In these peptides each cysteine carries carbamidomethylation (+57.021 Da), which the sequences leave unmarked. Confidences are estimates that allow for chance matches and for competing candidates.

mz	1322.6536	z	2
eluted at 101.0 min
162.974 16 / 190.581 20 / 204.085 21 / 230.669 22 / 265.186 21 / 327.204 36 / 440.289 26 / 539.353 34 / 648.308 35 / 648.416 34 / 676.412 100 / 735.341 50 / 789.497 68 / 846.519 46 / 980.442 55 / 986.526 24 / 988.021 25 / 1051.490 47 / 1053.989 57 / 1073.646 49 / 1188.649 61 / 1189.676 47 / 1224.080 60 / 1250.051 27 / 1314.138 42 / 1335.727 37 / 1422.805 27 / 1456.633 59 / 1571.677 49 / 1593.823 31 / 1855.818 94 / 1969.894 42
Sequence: VVAGVLHLGNIDFEEAGSTSGGCNLK
Certainty: highly likely, 90%
Next best: none
Formula: C113H182N32O39S | Precursor error: -1.4 ppm | Bonds covered: 12 of 25 | Order not shown by the fragments: V1-G4, V5-L6, N10-I11, G17-T19, G21-K26
Marked peaks: b(4) at 327.204, b(6) at 539.353, y(6) at 648.308, a(7) at 648.416, b(7) at 676.412, y(7) at 735.341, b(8) at 789.497, b(9) at 846.519, y(10) at 980.442, y(11) at 1051.490, b(11) at 1073.646, prec-17^2 at 1314.138, b(13) at 1335.727, y(14) at 1456.633, y(15) at 1571.677, b(15) at 1593.823, y(18) at 1855.818

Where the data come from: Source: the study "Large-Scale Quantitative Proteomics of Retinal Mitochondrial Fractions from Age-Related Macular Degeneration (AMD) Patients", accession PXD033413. The sample material stems from Homo sapiens. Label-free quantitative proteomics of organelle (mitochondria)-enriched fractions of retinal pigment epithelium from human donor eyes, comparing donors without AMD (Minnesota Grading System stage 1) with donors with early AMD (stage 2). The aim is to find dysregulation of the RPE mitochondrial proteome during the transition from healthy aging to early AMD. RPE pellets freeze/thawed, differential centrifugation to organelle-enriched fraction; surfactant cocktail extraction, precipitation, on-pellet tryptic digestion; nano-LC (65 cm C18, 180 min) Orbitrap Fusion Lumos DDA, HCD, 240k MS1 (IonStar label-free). The proteins had been digested by trypsin. Instrument: Orbitrap Fusion Lumos.